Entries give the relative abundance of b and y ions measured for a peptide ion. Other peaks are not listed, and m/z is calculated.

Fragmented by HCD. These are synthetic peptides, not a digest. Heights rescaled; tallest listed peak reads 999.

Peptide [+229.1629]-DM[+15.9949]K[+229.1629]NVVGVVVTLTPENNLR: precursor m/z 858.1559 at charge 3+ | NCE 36
175.119 297 y1
288.203 59 y2
345.197 226 b1
371.696 119 y6²⁺
402.246 71 y3
422.220 36 y7²⁺
425.249 24 b3²⁺
482.270 226 b4²⁺
492.233 24 b2
516.289 297 y4
531.805 452 b5²⁺
581.339 416 b6²⁺
609.849 797 b7²⁺
659.384 999 b8²⁺
708.918 714 b9²⁺
742.384 987 y6
758.452 297 b10²⁺
808.976 143 b11²⁺
843.432 619 y7
849.490 24 b3
865.518 24 b12²⁺
916.042 36 b13²⁺
956.516 476 y8
963.533 24 b4
1041.118 48 y17²⁺
1057.564 999 y9
1062.602 48 b5
1114.635 36 y18²⁺
1156.632 833 y10
1161.670 48 b6
1199.674 24 b18²⁺
1218.692 48 b7
1255.700 535 y11
1317.760 48 b8
1354.769 131 y12
1411.790 500 y13
1416.828 36 b9
1510.859 155 y14
1609.927 36 y15
1723.970 24 y16

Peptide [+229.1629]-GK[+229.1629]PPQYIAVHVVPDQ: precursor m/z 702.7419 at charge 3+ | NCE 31
147.076 150 y1
262.103 170 y2
322.728 20 b2²⁺
359.156 989 y3
458.225 110 y4
483.810 40 b5²⁺
565.342 60 b6²⁺
621.884 110 b7²⁺
644.450 40 b2
657.403 460 b8²⁺
694.352 10 y6
706.937 999 b9²⁺
775.466 689 b10²⁺
825.001 420 b11²⁺
874.535 340 b12²⁺
1242.761 10 b7
1313.798 20 b8
1412.867 60 b9

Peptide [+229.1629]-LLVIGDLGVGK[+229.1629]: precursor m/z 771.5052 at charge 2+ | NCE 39
343.254 799 b1
376.276 400 y1
433.297 509 y2
456.338 999 b2
532.366 140 y3
555.407 969 b3
589.387 390 y4
668.491 390 b4
702.471 689 y5
725.512 90 b5
817.498 90 y6
840.539 599 b6
874.520 699 y7
953.623 160 b7
987.604 569 y8
1010.645 150 b8
1086.672 290 y9

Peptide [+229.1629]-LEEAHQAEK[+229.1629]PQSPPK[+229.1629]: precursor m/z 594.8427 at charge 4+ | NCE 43
237.168 70 y2²⁺
285.694 140 y3²⁺
343.254 190 b1
376.276 609 y1
405.221 260 b5²⁺
469.251 300 b6²⁺
472.297 380 b2
473.328 789 y2
498.949 70 b9³⁺
504.769 100 b7²⁺
568.998 10 y11³⁺
569.291 70 b8²⁺
570.381 639 y3
573.986 10 b11³⁺
601.339 959 b3
620.395 110 y7²⁺
657.413 250 y4
672.377 999 b4
684.916 40 y8²⁺
720.435 150 y9²⁺
747.919 40 b9²⁺
784.464 70 y10²⁺
785.472 40 y5
796.446 10 b10²⁺
809.435 160 b5
860.475 10 b11²⁺
882.525 180 y6
937.494 30 b6
1008.531 20 b7
1137.574 30 b8

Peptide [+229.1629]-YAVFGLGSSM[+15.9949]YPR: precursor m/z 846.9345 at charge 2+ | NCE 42
175.119 240 y1
272.172 330 y2
393.234 789 b1
435.235 160 y3
464.271 999 b2
563.339 659 b3
615.303 20 y11²⁺
710.407 270 b4
767.429 619 b5
880.513 180 b6
937.534 140 b7
1024.567 100 b8
1111.599 80 b9

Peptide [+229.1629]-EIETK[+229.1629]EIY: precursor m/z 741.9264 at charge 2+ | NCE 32
359.213 370 b1
472.297 160 b2
530.326 120 b5²⁺
594.847 999 b6²⁺
601.339 320 b3
651.389 519 b7²⁺
702.387 130 b4
781.466 130 y4
882.513 270 y5
1011.556 220 y6
1124.640 270 y7

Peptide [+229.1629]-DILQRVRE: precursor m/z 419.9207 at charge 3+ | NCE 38
148.060 30 y1
280.169 20 y4²⁺
304.162 80 y2
344.198 50 y5²⁺
345.197 929 b1
400.741 60 y6²⁺
403.230 170 y3
428.266 170 b5²⁺
457.283 460 y7²⁺
458.281 999 b2
477.800 60 b6²⁺
571.365 230 b3
699.424 30 b4

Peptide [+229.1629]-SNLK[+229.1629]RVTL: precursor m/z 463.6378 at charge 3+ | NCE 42
132.102 130 y1
233.150 200 y2
317.202 220 b1
423.292 50 y5²⁺
431.245 999 b2
451.297 759 b4²⁺
488.319 60 y4
529.348 120 b5²⁺
536.856 100 y7²⁺
544.329 150 b3
901.587 20 b4